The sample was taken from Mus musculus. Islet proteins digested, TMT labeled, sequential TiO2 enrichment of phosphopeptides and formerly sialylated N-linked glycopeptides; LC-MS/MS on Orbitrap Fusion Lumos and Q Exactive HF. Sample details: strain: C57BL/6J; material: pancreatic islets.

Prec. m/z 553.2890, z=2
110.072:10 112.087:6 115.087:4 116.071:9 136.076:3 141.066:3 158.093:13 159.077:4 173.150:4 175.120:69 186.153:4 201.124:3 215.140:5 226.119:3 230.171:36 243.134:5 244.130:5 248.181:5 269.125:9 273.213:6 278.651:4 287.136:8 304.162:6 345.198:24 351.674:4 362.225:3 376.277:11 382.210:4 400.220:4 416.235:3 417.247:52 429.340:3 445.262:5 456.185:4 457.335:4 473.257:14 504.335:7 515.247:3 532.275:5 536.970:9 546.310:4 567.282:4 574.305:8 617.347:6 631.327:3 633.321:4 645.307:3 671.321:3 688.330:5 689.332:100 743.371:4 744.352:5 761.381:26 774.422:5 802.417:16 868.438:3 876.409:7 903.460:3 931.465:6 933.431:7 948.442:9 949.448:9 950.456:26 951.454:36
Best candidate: (tmt)-SQEN(deam)LQ(deam)R, probability 99%
Molecular formula: C42[13C]4H77N12[15N]O18; Calculated mass: 1104.5614 Da; Error: +1.8 ppm; Share of listed intensity explained: 53%; Cleavages seen: 5 of 6; Order taken from the database: S1-Q2
Matched peaks:
110.072 10 unknown
112.087 6 immonium R-NH3
115.087 4 unknown
116.071 9 unknown
136.076 3 unknown
141.066 3 unknown
158.093 13 y1-NH3
159.077 4 unknown
173.150 4 unknown
175.120 69 y1
186.153 4 unknown
201.124 3 unknown
215.140 5 int. LQ(deam)-CO
226.119 3 unknown
230.171 36 intact tag
243.134 5 int. LQ(deam)
244.130 5 unknown
248.181 5 unknown
269.125 9 unknown
273.213 6 unknown
278.651 4 unknown
287.136 8 y2-NH3
304.162 6 y2
345.198 24 unknown
351.674 4 unknown
362.225 3 unknown
376.277 11 unknown
382.210 4 unknown
400.220 4 y3-NH3
416.235 3 unknown
417.247 52 y3
429.340 3 unknown
445.262 5 b2
456.185 4 unknown
457.335 4 unknown
473.257 14 unknown
504.335 7 unknown
515.247 3 y4-NH3
532.275 5 y4
536.970 9 unknown
546.310 4 a3
567.282 4 unknown
574.305 8 b3
617.347 6 unknown
631.327 3 unknown
633.321 4 unknown
645.307 3 unknown
671.321 3 b4-H2O
688.330 5 unknown
689.332 100 b4
743.371 4 unknown
744.352 5 unknown
761.381 26 unknown
774.422 5 a5
802.417 16 b5
868.438 3 unknown
876.409 7 unknown
903.460 3 a6
931.465 6 b6
933.431 7 unknown
948.442 9 unknown
949.448 9 unknown
950.456 26 unknown
951.454 36 unknown